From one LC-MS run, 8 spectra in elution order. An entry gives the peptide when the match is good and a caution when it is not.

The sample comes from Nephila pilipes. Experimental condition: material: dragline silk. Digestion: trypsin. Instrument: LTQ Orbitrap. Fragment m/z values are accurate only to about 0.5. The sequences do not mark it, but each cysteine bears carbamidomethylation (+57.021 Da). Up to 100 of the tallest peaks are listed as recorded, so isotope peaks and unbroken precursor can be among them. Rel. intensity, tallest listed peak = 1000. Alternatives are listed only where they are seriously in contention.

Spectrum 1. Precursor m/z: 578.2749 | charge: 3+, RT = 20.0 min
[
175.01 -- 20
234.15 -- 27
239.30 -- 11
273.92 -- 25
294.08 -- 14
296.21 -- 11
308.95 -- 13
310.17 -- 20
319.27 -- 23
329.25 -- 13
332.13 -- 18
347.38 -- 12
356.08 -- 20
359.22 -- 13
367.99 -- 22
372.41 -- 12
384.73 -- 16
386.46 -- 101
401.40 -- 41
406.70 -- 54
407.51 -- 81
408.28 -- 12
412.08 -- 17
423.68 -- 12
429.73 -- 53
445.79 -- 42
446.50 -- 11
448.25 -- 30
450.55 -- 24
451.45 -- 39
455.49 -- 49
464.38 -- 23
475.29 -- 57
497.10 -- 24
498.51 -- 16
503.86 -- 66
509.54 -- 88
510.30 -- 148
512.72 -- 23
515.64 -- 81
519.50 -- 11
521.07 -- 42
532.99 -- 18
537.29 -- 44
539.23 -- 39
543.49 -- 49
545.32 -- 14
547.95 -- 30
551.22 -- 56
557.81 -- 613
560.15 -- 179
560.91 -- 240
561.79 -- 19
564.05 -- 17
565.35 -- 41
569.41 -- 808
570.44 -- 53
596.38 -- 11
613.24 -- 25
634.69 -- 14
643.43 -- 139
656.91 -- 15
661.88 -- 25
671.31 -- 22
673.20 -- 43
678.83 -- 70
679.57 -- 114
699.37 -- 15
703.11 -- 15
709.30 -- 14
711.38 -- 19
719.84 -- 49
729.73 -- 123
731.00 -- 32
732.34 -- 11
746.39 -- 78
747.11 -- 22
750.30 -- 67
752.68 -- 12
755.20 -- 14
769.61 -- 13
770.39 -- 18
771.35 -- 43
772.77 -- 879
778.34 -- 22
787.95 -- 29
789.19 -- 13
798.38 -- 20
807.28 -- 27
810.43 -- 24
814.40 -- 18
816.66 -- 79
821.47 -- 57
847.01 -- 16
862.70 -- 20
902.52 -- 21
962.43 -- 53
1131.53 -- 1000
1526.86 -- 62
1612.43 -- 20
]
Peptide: TSSTAQGNSKPPNNN[Deamidated]SK (65%); or TSSTAQGNSKPPNN[Deamidated]NSK (20%); or TSSTAQGNSKPPN[Deamidated]NNSK (10%)
The fragments leave the site open.
Protein: Uncharacterized protein (AVEN_10361_1, A0A8X6T7G4) | Protein positions: 262-278
Fragment ions (top candidate): y2 234.15; y7 771.35; y8^2+ 450.55; y12^2+ 643.43; y13^2+ 678.83; y14^2+ 729.73; y15^2+ 772.77; y15^3+ 515.64; y16^2+ 816.66; b5 448.25; b10 962.43; b15^2+ 750.30; y5-NH3 560.15; y15-H2O^3+ 509.54; y7^2+ or y11^3+ 386.46

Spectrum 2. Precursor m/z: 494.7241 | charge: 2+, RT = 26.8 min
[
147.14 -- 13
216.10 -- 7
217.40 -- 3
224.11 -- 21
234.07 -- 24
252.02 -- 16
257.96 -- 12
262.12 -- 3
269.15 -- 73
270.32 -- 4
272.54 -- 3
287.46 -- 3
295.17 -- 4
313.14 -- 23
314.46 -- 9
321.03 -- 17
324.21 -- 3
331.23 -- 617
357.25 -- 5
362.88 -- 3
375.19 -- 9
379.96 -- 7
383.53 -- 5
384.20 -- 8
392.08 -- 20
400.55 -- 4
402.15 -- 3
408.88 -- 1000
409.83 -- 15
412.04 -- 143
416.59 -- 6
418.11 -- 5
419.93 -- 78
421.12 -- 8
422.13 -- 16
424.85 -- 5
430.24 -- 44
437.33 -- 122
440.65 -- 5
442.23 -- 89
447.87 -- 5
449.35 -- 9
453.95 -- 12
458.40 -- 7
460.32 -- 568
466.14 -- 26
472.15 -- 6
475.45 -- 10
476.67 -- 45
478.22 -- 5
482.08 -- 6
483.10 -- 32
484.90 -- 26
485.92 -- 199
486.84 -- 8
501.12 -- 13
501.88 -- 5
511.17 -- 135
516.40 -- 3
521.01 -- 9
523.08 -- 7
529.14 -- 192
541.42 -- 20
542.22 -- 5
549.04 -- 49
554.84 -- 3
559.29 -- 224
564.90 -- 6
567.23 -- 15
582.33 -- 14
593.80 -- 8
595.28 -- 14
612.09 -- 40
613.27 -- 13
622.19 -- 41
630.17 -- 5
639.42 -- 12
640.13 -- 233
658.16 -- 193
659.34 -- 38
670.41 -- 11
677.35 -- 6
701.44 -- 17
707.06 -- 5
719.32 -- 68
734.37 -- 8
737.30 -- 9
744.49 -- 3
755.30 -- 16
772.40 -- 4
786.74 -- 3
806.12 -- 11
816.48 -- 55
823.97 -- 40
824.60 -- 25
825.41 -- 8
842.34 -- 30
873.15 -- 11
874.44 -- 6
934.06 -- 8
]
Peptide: N[Deamidated]GPCVEPSK (99%)
PTMs: deamidation on N1 | Share of listed intensity explained: 79% | Protein: Papilin (X975_21234, A0A8X6QDY1) | Protein positions: 72-80
Fragment ions: y2 234.07; y3 331.23; y4 460.32; y5 559.29; y6 719.32; y7 816.48; y7^2+ 408.88; y8^2+ 437.33; b4 430.24; b5 529.14; b6 658.16; b8 842.34; y3-H2O 313.14; y4-H2O 442.23; y5-H2O 541.42; b4-H2O 412.04; b5-H2O 511.17; b6-H2O 640.13; parent-H2O^2+ 485.92; y5-H2O isotope 542.22; b6 isotope 659.34

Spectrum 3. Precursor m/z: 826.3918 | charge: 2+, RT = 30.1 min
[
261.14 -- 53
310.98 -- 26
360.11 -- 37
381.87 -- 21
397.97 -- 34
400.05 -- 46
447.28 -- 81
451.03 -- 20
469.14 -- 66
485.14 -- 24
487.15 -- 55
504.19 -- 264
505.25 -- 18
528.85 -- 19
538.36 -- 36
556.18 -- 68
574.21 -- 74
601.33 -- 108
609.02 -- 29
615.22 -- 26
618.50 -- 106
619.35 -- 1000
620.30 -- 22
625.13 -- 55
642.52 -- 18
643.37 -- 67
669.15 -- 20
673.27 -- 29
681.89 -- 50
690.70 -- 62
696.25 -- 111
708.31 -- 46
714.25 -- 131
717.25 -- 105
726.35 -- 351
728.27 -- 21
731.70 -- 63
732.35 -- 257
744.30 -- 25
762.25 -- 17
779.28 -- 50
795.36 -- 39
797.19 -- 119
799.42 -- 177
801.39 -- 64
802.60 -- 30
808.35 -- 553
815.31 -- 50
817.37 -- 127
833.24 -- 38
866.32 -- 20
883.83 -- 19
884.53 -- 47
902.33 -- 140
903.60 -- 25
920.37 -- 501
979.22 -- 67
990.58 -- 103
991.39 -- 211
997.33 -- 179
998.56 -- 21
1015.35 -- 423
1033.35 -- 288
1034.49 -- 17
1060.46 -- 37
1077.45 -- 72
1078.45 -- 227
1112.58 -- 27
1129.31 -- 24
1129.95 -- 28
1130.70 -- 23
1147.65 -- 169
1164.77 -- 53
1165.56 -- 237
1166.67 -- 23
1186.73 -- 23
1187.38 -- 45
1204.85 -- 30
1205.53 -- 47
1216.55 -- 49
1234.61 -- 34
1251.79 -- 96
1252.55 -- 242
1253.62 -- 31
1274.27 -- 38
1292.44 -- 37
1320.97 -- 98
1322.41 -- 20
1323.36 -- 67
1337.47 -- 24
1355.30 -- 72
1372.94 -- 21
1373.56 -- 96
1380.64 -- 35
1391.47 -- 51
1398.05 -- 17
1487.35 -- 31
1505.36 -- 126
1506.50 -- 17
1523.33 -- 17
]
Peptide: AEAGASSSATSIN[Deamidated]GSVNK (80%); or another sequence or form (20%)
Fragment ions: y2 261.14; y3 360.11; y4 447.28; y5 504.19; y6 619.35; y7 732.35; y9 920.37; y10 991.39; y11 1078.45; y12 1165.56; y13 1252.55; y15 1380.64; y16^2+ 726.35; b5 400.05; b7 574.21; b10 833.24; b12 1033.35; b14 1205.53; b15 1292.44; b16 1391.47; y8-H2O 801.39; y11-H2O 1060.46; y13-H2O 1234.61; y16-H2O^2+ 717.25; b4-H2O 310.98; b6-H2O 469.14; b7-H2O 556.18; b9-H2O 714.25; b10-H2O 815.31; b11-H2O 902.33; b12-H2O 1015.35; b14-H2O 1187.38; b16-H2O 1373.56; parent-H2O^2+ 817.37; y5 isotope 505.25; y6 isotope 620.30; b12 isotope 1034.49; y12 isotope 1166.67; y13 isotope 1253.62

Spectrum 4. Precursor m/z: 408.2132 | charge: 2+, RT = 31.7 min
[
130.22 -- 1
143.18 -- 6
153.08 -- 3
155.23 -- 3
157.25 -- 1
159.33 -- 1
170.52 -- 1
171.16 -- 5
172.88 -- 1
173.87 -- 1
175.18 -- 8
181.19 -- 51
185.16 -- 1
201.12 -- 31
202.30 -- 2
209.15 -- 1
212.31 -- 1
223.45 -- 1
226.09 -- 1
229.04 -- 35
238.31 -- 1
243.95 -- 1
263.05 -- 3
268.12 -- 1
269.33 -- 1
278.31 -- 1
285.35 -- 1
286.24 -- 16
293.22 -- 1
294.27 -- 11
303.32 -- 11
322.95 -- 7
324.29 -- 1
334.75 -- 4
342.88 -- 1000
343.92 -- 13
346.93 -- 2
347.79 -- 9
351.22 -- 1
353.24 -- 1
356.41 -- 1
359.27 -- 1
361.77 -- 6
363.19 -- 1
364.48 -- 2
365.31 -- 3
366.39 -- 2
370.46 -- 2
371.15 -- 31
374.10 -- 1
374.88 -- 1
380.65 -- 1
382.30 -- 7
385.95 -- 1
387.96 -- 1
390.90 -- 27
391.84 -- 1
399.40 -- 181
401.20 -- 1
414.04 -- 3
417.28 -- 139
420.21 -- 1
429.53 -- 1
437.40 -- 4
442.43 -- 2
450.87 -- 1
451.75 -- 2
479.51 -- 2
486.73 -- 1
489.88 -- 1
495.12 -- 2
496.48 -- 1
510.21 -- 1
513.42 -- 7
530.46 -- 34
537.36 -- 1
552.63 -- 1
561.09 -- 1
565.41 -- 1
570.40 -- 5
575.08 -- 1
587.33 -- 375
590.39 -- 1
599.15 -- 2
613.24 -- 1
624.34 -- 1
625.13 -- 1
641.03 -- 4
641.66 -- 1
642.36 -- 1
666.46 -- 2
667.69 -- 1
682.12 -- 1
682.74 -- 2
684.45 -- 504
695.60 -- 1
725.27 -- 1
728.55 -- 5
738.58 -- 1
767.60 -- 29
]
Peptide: MPGINQR (99%)
PTMs: none | Share of listed intensity explained: 81% | Protein: Uncharacterized protein (NPIL_96511, A0A8X6PXK8) | Protein positions: 66-72
Fragment ions: y3 417.28; y4 530.46; y5 587.33; y6 684.45; y6^2+ 342.88; b2 229.04; a2 201.12; a4 371.15

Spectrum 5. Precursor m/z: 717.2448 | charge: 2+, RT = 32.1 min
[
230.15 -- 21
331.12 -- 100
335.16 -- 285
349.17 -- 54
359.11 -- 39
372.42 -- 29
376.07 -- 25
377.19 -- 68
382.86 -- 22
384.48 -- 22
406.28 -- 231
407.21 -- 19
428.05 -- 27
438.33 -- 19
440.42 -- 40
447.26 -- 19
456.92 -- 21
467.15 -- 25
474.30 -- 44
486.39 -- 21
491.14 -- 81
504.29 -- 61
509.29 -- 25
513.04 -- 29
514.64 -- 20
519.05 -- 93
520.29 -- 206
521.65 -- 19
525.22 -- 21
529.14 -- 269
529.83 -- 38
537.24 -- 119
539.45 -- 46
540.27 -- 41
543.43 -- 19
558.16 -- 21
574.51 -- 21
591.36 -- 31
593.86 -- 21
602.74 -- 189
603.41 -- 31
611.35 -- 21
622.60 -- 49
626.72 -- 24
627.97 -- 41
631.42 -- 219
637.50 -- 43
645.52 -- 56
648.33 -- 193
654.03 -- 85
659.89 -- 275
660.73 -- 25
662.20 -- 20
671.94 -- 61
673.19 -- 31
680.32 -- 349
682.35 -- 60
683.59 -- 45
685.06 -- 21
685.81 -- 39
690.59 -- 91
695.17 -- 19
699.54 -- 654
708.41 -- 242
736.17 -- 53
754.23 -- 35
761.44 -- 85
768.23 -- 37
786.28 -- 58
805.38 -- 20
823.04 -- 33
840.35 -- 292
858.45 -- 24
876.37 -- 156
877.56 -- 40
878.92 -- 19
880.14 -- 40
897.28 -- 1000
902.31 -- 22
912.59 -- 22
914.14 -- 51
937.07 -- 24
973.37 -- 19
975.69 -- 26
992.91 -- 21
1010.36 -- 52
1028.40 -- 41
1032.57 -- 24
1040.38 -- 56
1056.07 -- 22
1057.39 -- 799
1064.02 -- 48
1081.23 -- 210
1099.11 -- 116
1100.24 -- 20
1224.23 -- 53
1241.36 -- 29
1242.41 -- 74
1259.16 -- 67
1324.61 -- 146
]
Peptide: N[Deamidated]GGFCGCCNACR (99%)
PTMs: deamidation on N1 | Share of listed intensity explained: 56% | Protein: Uncharacterized protein (NCL1_48740, A0A8X6TC39) | Protein positions: 75-86
Fragment ions: y2 335.16; y3 406.28; y4 520.29; y5 680.32; y6 840.35; y7 897.28; y8 1057.39; y8^2+ 529.14; y9^2+ 602.74; y10^2+ 631.42; y11^2+ 659.89; b3 230.15; b4 377.19; b5 537.24; b7 754.23; b9 1028.40; y8-NH3 1040.38; b4-H2O 359.11; b7-H2O 736.17; b9-H2O 1010.36; b11-H2O 1241.36; b11-NH3 1242.41; a4 349.17; a5 509.29; parent-H2O^2+ 708.41; y3 isotope 407.21

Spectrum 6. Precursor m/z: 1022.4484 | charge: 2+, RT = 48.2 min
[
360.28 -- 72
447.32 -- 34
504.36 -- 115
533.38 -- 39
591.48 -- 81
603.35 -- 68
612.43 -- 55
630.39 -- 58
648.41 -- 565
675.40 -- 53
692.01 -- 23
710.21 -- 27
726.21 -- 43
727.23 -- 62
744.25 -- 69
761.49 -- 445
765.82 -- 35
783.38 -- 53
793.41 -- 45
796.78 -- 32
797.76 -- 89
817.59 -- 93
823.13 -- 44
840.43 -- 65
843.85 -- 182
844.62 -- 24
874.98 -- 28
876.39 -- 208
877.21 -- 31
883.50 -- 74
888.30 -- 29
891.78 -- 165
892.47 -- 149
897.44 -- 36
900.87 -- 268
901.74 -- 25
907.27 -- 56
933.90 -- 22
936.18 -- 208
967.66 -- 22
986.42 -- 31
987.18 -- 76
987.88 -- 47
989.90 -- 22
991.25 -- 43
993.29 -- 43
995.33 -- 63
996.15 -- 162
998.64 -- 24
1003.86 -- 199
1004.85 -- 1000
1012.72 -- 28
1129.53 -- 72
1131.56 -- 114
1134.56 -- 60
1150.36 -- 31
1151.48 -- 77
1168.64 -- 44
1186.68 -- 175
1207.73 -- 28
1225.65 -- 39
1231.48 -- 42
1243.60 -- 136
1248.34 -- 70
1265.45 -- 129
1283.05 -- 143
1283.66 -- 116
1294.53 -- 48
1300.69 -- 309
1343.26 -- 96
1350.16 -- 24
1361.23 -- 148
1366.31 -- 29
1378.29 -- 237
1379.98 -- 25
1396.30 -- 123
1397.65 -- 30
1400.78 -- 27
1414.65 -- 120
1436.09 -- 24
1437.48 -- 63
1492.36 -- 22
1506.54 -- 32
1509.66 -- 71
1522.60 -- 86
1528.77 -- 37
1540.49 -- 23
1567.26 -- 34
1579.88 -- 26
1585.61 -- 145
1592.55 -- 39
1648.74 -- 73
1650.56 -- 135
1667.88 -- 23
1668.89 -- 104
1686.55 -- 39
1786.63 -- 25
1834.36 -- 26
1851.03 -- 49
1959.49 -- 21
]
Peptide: GWNTGNNGGGN[Ammonia-loss]GVDLGSGSGGAR (75%); or another sequence or form (25%)
Fragment ions: y4 360.28; y5 447.32; y6 504.36; y7 591.48; y8 648.41; y9 761.49; y10 876.39; y13 1129.53; y14 1186.68; y15 1243.60; y16 1300.69; y17 1414.65; y18 1528.77; y19 1585.61; y19^2+ 793.41; y20^2+ 843.85; y21^2+ 900.87; b14 1283.66; y15-H2O 1225.65; y17-NH3 1397.65; y20-H2O 1668.89; b6-H2O 612.43; b7-H2O 726.21; b7-NH3 727.23; b8-H2O 783.38; b9-H2O 840.43; b10-H2O 897.44; b11-NH3 995.33; b13-NH3 1151.48; b14-H2O 1265.45; b17-H2O 1522.60; y10 isotope 877.21

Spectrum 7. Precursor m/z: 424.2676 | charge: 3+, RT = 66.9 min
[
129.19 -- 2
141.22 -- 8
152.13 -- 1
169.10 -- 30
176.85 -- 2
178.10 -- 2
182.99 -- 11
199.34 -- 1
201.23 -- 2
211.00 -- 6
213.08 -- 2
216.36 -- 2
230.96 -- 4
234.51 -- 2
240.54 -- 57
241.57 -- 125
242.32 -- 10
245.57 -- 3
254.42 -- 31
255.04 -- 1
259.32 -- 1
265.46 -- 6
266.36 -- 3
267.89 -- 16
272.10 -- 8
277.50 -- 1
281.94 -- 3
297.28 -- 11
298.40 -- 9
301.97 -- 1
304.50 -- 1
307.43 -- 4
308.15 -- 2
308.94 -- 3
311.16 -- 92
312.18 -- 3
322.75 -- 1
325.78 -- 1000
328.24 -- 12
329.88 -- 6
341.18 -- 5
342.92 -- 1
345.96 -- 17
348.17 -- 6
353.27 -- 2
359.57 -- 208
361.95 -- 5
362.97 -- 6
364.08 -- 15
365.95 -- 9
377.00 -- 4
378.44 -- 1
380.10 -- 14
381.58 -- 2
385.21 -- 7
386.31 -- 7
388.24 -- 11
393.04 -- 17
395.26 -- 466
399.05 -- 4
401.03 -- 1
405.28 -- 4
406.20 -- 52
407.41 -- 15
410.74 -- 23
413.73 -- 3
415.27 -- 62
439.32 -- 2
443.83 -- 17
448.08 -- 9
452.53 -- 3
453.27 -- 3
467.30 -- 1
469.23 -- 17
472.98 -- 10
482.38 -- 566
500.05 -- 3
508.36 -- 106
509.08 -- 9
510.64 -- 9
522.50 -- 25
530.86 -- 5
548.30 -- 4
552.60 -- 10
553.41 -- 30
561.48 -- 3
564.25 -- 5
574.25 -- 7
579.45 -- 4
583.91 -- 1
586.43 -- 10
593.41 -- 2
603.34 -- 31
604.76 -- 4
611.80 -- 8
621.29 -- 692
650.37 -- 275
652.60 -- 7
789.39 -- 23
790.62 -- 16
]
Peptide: PILSPLPAPLPR (90%)
PTMs: none | Share of listed intensity explained: 83% | Protein: Pyriform spidroin 1A variant 1 (PySp1A1, A0A8X6UPQ1) | Protein positions: 1976-1987
Fragment ions: y4 482.38; y4^2+ 241.57; y5 553.41; y6 650.37; y6^2+ 325.78; b5 508.36; b6 621.29; b6^2+ 311.16; b7^2+ 359.57; b8 789.39; b8^2+ 395.26; b6-H2O 603.34

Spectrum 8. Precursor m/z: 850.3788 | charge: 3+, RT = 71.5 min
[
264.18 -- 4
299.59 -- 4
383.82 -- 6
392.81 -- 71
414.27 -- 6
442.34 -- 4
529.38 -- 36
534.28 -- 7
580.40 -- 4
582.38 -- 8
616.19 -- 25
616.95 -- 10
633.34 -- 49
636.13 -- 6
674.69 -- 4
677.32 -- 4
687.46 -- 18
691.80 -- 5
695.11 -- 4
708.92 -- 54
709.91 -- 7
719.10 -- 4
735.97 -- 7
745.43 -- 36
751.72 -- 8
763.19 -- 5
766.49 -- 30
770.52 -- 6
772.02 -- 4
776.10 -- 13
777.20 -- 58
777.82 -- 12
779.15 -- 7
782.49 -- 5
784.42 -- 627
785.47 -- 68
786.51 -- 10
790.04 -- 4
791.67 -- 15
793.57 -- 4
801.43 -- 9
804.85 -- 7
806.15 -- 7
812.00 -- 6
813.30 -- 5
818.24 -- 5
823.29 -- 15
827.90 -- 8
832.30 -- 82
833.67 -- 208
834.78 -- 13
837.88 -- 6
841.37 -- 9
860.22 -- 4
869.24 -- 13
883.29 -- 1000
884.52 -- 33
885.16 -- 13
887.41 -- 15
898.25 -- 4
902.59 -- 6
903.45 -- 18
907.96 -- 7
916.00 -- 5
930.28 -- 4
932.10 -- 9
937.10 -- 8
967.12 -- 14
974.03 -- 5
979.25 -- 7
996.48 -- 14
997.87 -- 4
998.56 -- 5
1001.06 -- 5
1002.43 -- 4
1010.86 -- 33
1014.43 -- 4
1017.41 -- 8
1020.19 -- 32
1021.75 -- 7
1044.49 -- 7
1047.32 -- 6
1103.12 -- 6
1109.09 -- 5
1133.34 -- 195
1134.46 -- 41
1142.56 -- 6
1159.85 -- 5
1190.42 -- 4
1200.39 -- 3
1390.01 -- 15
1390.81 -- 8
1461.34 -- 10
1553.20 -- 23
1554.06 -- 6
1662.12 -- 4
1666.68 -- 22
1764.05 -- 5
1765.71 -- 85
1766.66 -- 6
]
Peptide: CRN[Ammonia-loss]PAYCDIPCYLVPASPCPR (70%); or another sequence or form (30%)
Fragment ions: y4 529.38; y5 616.19; y7 784.42; y7^2+ 392.81; y12^2+ 708.92; b6 745.43; b9 1133.34; b12^2+ 777.20; b13 1666.68; b13^2+ 833.67; b14 1765.71; y7-H2O 766.49; y8 or b14^2+ 883.29; y7 isotope 785.47; b9 isotope 1134.46; b14 isotope 1766.66